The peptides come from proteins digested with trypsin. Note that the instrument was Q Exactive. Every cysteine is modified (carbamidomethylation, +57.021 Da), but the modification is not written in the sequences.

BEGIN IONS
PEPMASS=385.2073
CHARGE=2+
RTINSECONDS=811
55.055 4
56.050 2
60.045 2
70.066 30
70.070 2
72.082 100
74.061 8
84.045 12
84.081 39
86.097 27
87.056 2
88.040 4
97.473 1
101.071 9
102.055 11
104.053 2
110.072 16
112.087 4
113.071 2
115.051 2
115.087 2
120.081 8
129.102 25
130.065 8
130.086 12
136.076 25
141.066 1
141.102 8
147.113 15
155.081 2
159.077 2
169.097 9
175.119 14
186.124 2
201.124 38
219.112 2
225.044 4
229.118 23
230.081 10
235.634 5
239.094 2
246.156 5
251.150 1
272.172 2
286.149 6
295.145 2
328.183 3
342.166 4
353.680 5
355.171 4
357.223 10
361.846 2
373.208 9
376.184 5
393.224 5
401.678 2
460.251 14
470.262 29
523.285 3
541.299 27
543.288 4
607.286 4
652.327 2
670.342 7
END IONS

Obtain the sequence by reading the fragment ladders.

Converting the precursor at m/z 385.2073 (2+) to neutral mass gives 768.400 Da.

From the C-terminus, the y series, with water plus one proton (19.018) as its origin:
y1 147.113: +128.095 = K
y3 373.208: +226.095 = tentatively E + P, order unknown
y4 470.262: +97.054 = P
y5 541.299: +71.037 = A
y6 670.342: +129.043 = E
What remains between the final y ion and the whole peptide (MH+)? 99.07 = V

What the steps support is VEAP<226.095>K; they leave the rest open.

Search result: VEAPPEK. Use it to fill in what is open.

PE accounts for the 226.095 gap (calc. 226.095).
Total: 768.402 Da calculated, 768.400 Da from the precursor.

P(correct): 99%
Explained peaks: 147.113 = y1, 373.208 = y3, 470.262 = y4, 235.634 = y4^2, 541.299 = y5, 670.342 = y6, 229.118 = b2, 129.102 = y1-H2O, 130.086 = y1-NH3, 523.285 = y5-H2O, 652.327 = y6-H2O, 201.124 = a2, 141.102 = internal AP-CO, 169.097 = internal AP, 70.066 = immonium P, 72.082 = immonium V, 84.045 = immonium E-H2O, 84.081 = immonium K-NH3, 102.055 = immonium E